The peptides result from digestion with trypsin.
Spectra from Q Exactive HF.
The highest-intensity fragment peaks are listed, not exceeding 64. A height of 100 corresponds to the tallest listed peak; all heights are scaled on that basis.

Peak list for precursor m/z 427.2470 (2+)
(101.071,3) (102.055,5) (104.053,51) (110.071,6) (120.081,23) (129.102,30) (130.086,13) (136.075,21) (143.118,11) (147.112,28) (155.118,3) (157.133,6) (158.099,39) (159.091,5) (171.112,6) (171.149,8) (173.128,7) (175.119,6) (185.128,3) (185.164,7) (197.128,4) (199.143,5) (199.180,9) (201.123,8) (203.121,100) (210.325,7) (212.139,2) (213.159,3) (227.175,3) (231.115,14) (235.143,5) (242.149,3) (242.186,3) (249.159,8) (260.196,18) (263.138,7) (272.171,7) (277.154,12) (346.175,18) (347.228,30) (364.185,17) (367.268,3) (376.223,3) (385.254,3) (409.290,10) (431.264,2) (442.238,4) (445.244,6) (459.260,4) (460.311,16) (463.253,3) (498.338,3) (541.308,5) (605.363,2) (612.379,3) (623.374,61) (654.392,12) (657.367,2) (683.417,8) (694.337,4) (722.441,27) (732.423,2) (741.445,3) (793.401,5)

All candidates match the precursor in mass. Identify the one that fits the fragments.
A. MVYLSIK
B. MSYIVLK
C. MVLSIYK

MVYLSIK, listed as A. Matches (b and y ions) = 7 for A, 3 for B and 4 for C.

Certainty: 0.99
Assignments:
104.05 immonium M
129.10 y1-H2O+
130.09 y1-NH3+
136.08 immonium Y
147.11 y1+
173.13 int LS-CO
201.12 int LS
203.12 a2+
231.12 b2+
235.14 int VY-CO
242.19 y2-H2O+
249.16 int YL-CO
260.20 y2+
263.14 int VY
277.15 int YL
346.18 int YLS-H2O
347.23 y3+
364.19 int YLS
376.22 int VYL
460.31 y4+
463.25 int VYLS
605.36 y5-H2O+
623.37 y5+
722.44 y6+